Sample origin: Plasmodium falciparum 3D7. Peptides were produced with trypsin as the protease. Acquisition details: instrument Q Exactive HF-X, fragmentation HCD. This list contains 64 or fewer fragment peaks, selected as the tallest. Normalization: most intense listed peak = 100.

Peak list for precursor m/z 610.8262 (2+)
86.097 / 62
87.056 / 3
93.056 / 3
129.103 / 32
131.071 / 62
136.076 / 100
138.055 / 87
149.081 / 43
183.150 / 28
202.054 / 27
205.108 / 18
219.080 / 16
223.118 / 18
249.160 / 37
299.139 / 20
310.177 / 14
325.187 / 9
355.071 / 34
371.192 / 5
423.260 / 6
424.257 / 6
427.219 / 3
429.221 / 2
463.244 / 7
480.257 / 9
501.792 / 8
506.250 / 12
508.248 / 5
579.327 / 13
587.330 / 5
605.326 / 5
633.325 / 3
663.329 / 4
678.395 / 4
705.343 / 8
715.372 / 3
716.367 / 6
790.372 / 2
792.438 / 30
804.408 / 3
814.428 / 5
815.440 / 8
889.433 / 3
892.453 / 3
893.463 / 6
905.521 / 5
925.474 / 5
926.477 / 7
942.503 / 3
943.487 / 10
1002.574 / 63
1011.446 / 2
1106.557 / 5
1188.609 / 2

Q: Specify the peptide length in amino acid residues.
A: A total of 11 residues.

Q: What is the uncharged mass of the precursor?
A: With 1.00728 as the proton mass, (m/z − 1.00728) × 2 = 1219.638 Da.

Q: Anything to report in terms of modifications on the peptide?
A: Yes. Modification entry: oxidation on M2.

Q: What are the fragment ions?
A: 480.257 -> y4, 579.327 -> y5, 678.395 -> y6, 792.438 -> y7, 905.521 -> y8, 1002.574 -> y9, 501.792 -> y9++, 219.080 -> b2, 429.221 -> b4, 325.187 -> int. PIN, 424.257 -> int. PINV, 86.097 -> L/I immonium, 87.056 -> N immonium

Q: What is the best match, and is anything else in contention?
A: {"AM[+15.9949]PINVVGFTR": 0.99}

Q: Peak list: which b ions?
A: b2 and b4.

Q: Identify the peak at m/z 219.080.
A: The ion b2 accounts for m/z 219.080: the first 2 residues (AM), charge 1+.

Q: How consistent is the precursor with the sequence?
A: Computed m/z 610.8264, giving -0.4 ppm error.

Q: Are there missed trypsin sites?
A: The peptide contains none.